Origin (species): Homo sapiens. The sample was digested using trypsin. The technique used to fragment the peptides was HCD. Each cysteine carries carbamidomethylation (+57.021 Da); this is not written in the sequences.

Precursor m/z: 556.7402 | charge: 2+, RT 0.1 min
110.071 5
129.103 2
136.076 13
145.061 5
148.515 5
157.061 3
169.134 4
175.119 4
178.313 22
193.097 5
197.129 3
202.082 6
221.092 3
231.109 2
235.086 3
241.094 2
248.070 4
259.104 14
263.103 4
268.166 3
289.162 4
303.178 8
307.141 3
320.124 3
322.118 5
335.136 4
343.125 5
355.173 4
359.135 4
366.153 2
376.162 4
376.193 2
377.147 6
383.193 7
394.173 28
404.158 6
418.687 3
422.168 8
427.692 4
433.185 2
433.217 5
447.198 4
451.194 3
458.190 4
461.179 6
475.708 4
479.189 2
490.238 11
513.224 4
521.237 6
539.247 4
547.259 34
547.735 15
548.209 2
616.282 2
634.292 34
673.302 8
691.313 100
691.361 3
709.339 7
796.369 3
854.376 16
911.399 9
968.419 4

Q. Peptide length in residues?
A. A total of 14 residues.

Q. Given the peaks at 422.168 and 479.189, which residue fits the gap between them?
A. Subtraction gives 57.021, which matches the residue mass of glycine (G) (57.021).

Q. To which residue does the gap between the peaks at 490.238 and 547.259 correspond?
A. Observed difference: 57.021. Matching residue: glycine (G). Residue mass: 57.021.

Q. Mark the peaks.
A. 175.119 is y1 | 289.162 is y3 | 376.193 is y4 | 433.217 is y5 | 490.238 is y6 | 547.259 is y7 | 634.292 is y8 | 691.313 is y9 | 854.376 is y10 | 427.692 is y10²⁺ | 911.399 is y11 | 968.419 is y12 | 513.224 is y13²⁺ | 145.061 is b2 | 202.082 is b3 | 259.104 is b4 | 422.168 is b5 | 479.189 is b6 | 616.282 is y8-H2O | 673.302 is y9-H2O | 418.687 is y10-H2O²⁺ | 447.198 is y11-H2O²⁺ | 475.708 is y12-H2O²⁺ | 241.094 is b4-H2O | 404.158 is b5-H2O | 461.179 is b6-H2O | 548.209 is b7-H2O | 231.109 is a4 | 394.173 is a5 | 451.194 is a6 | 547.735 is parent-H2O²⁺ | 193.097 is int(GY-CO) | 221.092 is int(GY) | 335.136 is int(GGGY) | 136.076 is imm. Y

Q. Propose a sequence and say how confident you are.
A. SGGGYGSGGGSGGR
Certainty: near certain, 99%

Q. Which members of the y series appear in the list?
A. y1, y3, y4, y5, y6, y7, y8, y9, y10, y11, y12 and y13.

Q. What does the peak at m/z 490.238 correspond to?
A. That's y6 at m/z 490.238, in other words the last 6 residues (GGSGGR), charge 1+.

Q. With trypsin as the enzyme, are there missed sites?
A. Missed cleavages: none.